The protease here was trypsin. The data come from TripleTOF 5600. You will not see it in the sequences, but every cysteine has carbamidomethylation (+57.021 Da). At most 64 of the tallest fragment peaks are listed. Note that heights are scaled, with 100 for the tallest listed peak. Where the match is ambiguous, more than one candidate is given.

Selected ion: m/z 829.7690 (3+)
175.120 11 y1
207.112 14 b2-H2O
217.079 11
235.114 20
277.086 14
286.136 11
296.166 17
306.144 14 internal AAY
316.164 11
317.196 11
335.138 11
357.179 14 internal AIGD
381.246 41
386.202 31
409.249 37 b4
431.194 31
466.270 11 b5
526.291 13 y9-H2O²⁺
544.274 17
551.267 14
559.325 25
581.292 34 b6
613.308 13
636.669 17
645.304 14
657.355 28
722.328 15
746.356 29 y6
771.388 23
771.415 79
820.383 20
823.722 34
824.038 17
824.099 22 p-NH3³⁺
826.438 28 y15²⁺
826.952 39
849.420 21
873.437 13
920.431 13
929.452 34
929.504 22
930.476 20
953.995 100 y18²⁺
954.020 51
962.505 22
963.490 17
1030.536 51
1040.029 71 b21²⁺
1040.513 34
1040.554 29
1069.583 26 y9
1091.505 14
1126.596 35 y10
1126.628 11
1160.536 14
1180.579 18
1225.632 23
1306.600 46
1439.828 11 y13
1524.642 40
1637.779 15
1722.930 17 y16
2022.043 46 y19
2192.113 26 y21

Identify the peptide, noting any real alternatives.
[-17.0265]-QLAIGDPSAPDTLVGPLIHEAAYR
Certainty: 99%

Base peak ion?
The m/z 953.995 peak is y18²⁺, meaning the last 18 residues (PSAPDTLVGPLIHEAAYR), charge 2+.

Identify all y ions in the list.
y1, y6, y9, y10, y13, y15, y16, y18, y19 and y21.

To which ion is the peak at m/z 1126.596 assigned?
That peak, m/z 1126.596, is y10: the last 10 residues (GPLIHEAAYR), charge 1+.

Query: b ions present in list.
b4, b5, b6 and b21.